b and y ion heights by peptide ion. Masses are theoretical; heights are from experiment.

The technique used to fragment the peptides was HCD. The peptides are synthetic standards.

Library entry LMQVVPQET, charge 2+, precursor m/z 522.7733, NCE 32
120.07	8	y1
245.13	49	b2
249.11	4	y2
373.19	100	b3
377.17	3	y3
472.26	54	b4
474.22	51	y4
571.33	19	b5
573.29	9	y5
668.38	2	b6
796.44	2	b7
800.41	1	y7

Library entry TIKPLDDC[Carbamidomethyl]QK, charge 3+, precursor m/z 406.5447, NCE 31
138.09	2	y2++
147.11	27	y1
172.12	2	b3++
215.14	15	b2
275.17	7	y2
275.62	3	y4++
435.20	30	y3
438.20	52	y7++
502.25	84	y8++
550.23	35	y4
665.26	43	y5
778.34	19	y6
875.39	100	y7

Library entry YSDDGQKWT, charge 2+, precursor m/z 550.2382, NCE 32
120.07	78	y1
251.10	100	b2
306.14	38	y2
366.13	17	b3
434.24	75	y3
468.71	4	y8++
481.16	22	b4
490.71	6	b8++
538.18	7	b5
562.30	6	y4
619.32	37	y5
666.24	25	b6
734.35	36	y6
794.33	18	b7
849.37	68	y7
936.41	98	y8
980.41	19	b8

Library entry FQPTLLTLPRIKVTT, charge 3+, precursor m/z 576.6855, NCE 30
221.11	7	y2
276.13	66	b2
320.18	1	y3
407.76	1	y7++
448.28	2	y4
464.30	2	y8++
514.83	5	y9++
561.36	1	y5
571.37	9	y10++
627.91	15	y11++
678.43	14	y12++
704.94	1	b12++
717.46	1	y6
726.96	100	y13++
814.51	24	y7
927.60	9	y8
1028.65	22	y9
1141.73	11	y10
1254.81	6	y11
1355.86	2	y12

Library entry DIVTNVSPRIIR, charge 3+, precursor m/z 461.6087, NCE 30
175.12	6	y1
229.12	12	b2
288.20	1	y2
327.72	1	y5++
328.19	1	b3
371.24	2	y6++
401.29	1	y3
420.77	3	y7++
477.80	9	y8++
528.32	49	y9++
577.85	100	y10++
654.44	1	y5
741.47	1	y6
840.54	1	y7
954.58	1	y8

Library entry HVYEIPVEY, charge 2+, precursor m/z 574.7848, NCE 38
182.08	70	y1
237.13	69	b2
265.12	3	b4++
311.12	4	y2
370.19	1	b6++
400.20	20	b3
410.19	1	y3
507.24	4	y4
529.24	98	b4
642.32	100	b5
739.38	8	b6
838.45	4	b7
967.49	1	b8

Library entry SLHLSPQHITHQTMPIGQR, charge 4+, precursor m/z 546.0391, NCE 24
175.12	5	y1
201.12	9	b2
285.67	34	y5++
338.18	11	b3
351.19	3	y6++
360.20	12	y3
382.21	1	b7++
427.90	6	y11+++
450.74	7	b8++
451.27	2	b4
460.58	16	b12+++
465.74	1	y8++
473.28	7	y4
473.58	3	y12+++
494.26	65	b13+++
507.28	2	b9++
534.27	3	y9++
537.94	16	b14+++
548.62	2	y14+++
570.34	100	y5
577.63	3	y15+++
584.80	3	y10++
607.99	2	b16+++
615.32	10	y16+++
626.33	11	b11++
641.34	9	y11++
661.01	10	y17+++
690.36	4	b12++
701.38	12	y6
709.87	5	y12++
740.89	14	b13++
763.41	2	b7
802.42	8	y7
806.41	11	b14++